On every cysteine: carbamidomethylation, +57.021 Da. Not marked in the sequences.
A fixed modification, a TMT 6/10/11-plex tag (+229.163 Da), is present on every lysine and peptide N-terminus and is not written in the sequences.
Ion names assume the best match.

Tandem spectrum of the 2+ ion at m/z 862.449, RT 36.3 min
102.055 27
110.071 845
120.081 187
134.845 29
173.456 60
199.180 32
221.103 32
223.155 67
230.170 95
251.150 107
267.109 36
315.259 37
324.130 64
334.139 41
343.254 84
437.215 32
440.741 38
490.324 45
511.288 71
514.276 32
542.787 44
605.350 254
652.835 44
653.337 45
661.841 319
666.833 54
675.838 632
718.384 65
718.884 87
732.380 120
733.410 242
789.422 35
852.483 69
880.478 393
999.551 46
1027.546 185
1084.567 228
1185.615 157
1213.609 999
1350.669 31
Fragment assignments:
- 511.288: y4
- 343.254: b1
- 490.324: b2
- 605.350: b3
- 733.410: b4
- 880.478: b5
- 1027.546: b6
- 1084.567: b7
- 1213.609: b8
- 1350.669: b9
- 675.838: b9++
- 732.380: b10++
- 666.833: b9-H2O++
- 315.259: a1
- 852.483: a5
- 999.551: a6
- 1185.615: a8
- 223.155: int. HL-CO
- 251.150: int. HL
- 267.109: int. EH
- 324.130: int. GEH
- 334.139: int. FGE
- 437.215: int. GEHL
- 102.055: Imm-E
- 110.071: Imm-H
- 120.081: Imm-F
- 230.170: intact tag
Possible peptides:
#1 LFDQFFGEHLLE (0.99)
Mods: only the fixed ones
Chemical formula: C80[13C]4H119N16[15N]O22
Explained intensity: 86%
Bonds covered: 10 of 11
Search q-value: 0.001
Protein: Alpha-crystallin B chain (CRYAB, P02511)
Residues: 23-34
Organism: Homo sapiens
Observed mass: 1722.883 Da
Termini: one end was not made by the enzyme
Stretches of unproven order: L11-E12

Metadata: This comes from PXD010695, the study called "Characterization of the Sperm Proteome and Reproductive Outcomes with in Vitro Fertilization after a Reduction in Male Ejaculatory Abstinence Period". Organism: Homo sapiens. Sample conditions: material: sperm from semen; clinical group: normal. Peptides were produced with trypsin as the protease. Recorded with HCD fragmentation (instrument: Orbitrap Fusion).